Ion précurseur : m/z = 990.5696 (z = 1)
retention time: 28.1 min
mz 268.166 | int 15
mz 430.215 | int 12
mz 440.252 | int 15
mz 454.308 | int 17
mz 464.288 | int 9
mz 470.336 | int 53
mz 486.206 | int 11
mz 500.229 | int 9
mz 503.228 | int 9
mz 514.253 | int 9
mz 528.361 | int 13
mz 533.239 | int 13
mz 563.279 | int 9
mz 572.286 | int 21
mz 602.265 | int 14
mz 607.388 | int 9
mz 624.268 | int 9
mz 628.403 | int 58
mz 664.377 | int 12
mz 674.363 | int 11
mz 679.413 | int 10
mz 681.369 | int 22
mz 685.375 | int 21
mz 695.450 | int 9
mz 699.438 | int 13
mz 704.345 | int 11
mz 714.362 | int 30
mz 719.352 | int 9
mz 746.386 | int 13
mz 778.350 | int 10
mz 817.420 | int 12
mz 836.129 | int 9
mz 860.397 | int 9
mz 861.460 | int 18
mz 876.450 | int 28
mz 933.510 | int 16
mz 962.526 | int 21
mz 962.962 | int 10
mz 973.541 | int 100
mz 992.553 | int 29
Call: QYATGPLLK, 0.90
Molecular formula: C46H75N11O13; Share of listed intensity explained: 38%; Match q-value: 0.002; Taxon: Homo sapiens
Peaks accounted for: internal GPL (268.166); y4 (470.336); b5-18 (503.228); y6 (628.403); y7 (699.438); b7-17 (714.362); prec-17 (973.541)

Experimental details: Organism: Homo sapiens. Enzyme field: none; sample not digested. Spectra were acquired on timsTOF SCP.